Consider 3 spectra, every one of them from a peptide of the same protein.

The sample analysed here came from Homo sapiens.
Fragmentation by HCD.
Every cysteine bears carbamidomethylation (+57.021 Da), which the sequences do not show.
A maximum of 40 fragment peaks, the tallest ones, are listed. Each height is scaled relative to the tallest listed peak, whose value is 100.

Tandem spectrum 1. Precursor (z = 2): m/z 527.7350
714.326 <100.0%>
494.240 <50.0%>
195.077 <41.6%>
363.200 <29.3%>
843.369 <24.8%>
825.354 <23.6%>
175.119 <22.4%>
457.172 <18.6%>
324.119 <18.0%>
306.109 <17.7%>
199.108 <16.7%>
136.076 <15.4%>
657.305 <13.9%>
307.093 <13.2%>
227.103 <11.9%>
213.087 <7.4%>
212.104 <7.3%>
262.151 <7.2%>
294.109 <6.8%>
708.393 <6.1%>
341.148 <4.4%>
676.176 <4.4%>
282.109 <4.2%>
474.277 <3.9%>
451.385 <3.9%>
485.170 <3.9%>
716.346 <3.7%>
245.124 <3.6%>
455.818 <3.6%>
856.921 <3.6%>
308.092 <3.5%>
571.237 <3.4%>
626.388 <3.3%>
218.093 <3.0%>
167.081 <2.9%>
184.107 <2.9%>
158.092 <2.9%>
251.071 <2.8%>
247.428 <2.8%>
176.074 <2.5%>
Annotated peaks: 175.119 -> y1, 262.151 -> y2, 363.200 -> y3, 494.240 -> y4, 657.305 -> y5, 714.326 -> y6, 843.369 -> y7, 212.104 -> b2, 341.148 -> b3, 158.092 -> y1-NH3, 245.124 -> y2-NH3, 825.354 -> y7-H2O, 195.077 -> b2-NH3, 324.119 -> b3-NH3, 184.107 -> a2, 199.108 -> internal-PE-CO, 227.103 -> internal-PE, 136.076 -> Imm-Y
Sequences that fit:
- NPEGYMTSR (confident)

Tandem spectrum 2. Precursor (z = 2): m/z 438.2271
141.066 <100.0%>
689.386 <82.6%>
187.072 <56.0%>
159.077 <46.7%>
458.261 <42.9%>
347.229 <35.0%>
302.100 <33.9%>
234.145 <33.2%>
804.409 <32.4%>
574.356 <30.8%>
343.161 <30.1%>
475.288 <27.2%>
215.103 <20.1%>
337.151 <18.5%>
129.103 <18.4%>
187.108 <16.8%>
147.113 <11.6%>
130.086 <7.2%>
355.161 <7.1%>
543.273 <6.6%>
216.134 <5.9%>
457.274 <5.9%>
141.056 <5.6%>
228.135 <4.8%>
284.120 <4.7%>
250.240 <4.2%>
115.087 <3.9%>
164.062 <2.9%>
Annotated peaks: 147.113 -> y1, 234.145 -> y2, 347.229 -> y3, 475.288 -> y4, 574.356 -> y5, 689.386 -> y6, 804.409 -> y7, 187.072 -> b2, 302.100 -> b3, 129.103 -> y1-H2O, 130.086 -> y1-NH3, 216.134 -> y2-H2O, 457.274 -> y4-H2O, 458.261 -> y4-NH3, 159.077 -> a2, 187.108 -> internal-DV-CO, 215.103 -> internal-DV, 228.135 -> internal-VQ, 343.161 -> internal-DVQ
Sequences that fit:
- ADDVQLSK (confident)

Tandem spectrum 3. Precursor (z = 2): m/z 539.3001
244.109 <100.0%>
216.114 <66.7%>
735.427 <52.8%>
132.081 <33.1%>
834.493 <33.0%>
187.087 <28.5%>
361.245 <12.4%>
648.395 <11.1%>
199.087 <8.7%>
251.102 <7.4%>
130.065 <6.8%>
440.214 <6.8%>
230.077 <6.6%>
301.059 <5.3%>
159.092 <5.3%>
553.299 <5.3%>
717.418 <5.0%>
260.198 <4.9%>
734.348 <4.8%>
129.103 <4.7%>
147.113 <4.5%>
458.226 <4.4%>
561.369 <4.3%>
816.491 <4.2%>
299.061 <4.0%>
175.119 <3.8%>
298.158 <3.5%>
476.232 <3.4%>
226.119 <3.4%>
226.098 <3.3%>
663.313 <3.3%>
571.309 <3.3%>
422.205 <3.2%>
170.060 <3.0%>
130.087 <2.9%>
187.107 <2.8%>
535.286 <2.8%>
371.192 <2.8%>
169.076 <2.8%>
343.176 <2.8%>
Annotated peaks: 147.113 -> y1, 260.198 -> y2, 361.245 -> y3, 648.395 -> y6, 735.427 -> y7, 834.493 -> y8, 244.109 -> b2, 343.176 -> b3, 129.103 -> y1-H2O, 130.087 -> y1-NH3, 717.418 -> y7-H2O, 816.491 -> y8-H2O, 226.098 -> b2-H2O, 216.114 -> a2, 187.107 -> internal-VS, 159.092 -> Imm-W
Sequences that fit:
- GWVSSSLTLK (confident)

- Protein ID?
  Basal cell adhesion molecule (BCAM, P50895).

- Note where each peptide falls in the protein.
  NPEGYMTSR (199-207), ADDVQLSK (345-352), GWVSSSLTLK (501-510).

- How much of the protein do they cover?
  Coverage = 27/628 residues = 4%.